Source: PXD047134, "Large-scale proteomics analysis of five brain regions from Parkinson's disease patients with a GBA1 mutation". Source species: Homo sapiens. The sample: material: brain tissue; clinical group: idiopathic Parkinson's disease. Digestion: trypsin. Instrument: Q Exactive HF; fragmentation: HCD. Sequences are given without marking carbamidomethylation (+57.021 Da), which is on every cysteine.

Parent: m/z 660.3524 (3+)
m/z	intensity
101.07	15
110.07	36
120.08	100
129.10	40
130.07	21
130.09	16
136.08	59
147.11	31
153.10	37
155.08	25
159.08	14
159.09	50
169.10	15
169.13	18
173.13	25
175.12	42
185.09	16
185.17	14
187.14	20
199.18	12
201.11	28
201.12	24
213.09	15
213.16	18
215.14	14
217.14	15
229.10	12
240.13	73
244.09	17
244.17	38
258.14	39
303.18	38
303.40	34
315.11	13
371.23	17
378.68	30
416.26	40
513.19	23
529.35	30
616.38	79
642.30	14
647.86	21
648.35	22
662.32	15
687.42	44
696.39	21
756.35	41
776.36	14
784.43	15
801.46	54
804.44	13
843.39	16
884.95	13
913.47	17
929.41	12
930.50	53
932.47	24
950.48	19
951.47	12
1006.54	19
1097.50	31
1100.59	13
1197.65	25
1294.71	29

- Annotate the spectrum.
  y6 at 616.38; b3-H2O at 240.13; y8 at 801.46; y9 at 930.50; y7 at 687.42; y1 at 175.12; y4 at 416.26; b3 at 258.14; y3 at 303.18; y5 at 529.35; y13 at 1294.71; int. TV-CO at 173.13; y12 at 1197.65; int. GP at 155.08; b10-H2O at 932.47; int. TV at 201.12; y14 2+ at 696.39; y13 2+ at 647.86; b10 at 950.48; int. VL at 213.16; b4 at 371.23; y9-NH3 at 913.47; int. EN at 244.09; int. PA at 169.10; y8-NH3 at 784.43; b2 at 159.08; int. VL-CO at 185.17; y11 at 1100.59; int. CGP at 315.11

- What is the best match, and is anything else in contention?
  GTVLCGPPPAVENASLIGAR, probability 99%

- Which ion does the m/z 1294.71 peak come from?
  m/z 1294.71, ion y13, the last 13 residues (PPAVENASLIGAR), charge 1+.